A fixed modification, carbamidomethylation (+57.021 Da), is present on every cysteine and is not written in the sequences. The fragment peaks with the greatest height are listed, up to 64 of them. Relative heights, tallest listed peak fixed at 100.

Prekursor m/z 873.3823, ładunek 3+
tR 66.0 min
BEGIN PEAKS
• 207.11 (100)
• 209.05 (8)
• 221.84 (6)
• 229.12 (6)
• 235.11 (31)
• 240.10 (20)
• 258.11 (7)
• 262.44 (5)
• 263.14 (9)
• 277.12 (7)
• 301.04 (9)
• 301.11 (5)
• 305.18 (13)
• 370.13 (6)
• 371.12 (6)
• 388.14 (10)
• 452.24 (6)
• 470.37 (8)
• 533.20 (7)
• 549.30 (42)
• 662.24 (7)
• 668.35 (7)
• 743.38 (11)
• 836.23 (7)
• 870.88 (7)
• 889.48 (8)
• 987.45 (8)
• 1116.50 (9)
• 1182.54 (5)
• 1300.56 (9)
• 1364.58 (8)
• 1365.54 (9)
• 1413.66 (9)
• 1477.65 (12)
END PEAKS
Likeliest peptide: SFEQSDGQYVLTM(+15.99)EEDGHPFGTK, 0.90
Calculated monoisotopic mass: 2617.1279 Da
Intensity explained: 74%
Protein's organism: Nitrospira moscoviensis
Neutral mass: 2617.125 Da
Residues the ladder does not order: S1-F2, E3-V10, T12-M13, E15-D16, G17-H18, G21-K23
Fragment assignments: a(2) (207.11) | b(2) (235.11) | int(EQ-H2O) (240.10) | int(EQ) (258.11) | int(YV) (263.14) | int(FE) (277.12) | int(DGQ) (301.11) | y(3) (305.18) | int(QSDG) (388.14) | y(4) (452.24) | y(5) (549.30) | y(6)-H2O (668.35) | y(7) (743.38) | y(9) (987.45) | y(10) (1116.50) | y(12) (1364.58) | y(13)-CH4SO (1413.66) | y(13) (1477.65)

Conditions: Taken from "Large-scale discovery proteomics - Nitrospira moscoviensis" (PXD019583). The sample under study is from Nitrospira moscoviensis. Conditions of this sample: run type: fraction series; strain: M-1; genome: NZ_CP011801.1; material: cells; medium: NOB mineral salts medium with nitrite; setting: membrane bioreactor, steady state; extract: soluble protein fraction, high pH reversed-phase fractionated; fraction: high pH fraction 4. Digested with trypsin. The mass spectrometer used for acquisition was Q Exactive.